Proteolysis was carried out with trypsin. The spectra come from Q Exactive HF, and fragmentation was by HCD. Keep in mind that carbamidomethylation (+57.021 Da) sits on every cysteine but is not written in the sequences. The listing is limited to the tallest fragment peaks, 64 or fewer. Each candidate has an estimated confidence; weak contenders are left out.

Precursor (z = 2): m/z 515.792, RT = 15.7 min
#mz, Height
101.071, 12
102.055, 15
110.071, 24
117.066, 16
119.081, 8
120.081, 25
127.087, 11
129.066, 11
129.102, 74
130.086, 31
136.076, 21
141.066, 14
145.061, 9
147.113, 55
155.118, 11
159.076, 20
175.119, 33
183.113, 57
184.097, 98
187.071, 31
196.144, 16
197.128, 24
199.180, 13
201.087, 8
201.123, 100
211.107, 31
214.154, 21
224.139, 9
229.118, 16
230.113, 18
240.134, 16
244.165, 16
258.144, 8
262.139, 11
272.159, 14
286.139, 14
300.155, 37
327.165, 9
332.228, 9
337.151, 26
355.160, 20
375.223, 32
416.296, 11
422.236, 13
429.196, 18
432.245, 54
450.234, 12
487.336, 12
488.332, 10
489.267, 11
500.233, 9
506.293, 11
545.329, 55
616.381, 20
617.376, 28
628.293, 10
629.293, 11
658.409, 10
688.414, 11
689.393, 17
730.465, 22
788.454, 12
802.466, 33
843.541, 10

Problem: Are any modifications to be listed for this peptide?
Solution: Yes. Modification list: succinylation on K8.

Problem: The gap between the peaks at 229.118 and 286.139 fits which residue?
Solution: The gap amounts to 57.021; the matching residue is glycine (G) at residue mass 57.021.

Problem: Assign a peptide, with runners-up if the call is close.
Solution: EVGSIIGK[+100.0160]K
Confidence: firm
Next best: none found

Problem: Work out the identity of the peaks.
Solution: 102.055 (a1), 129.102 (y1-H2O), 130.086 (y1-NH3), 147.113 (y1), 201.123 (a2), 211.107 (b2-H2O), 229.118 (b2), 258.144 (a3), 286.139 (b3), 355.160 (b4-H2O), 375.223 (y2), 432.245 (y3), 545.329 (y4), 658.409 (y5), 802.466 (y7)
Likely co-fragmented peptide: GELLEAIKR (2+), giving 175.119 (y1), 187.071 (b2), 300.155 (b3), 416.296 (y3), 487.336 (y4), 616.381 (y5)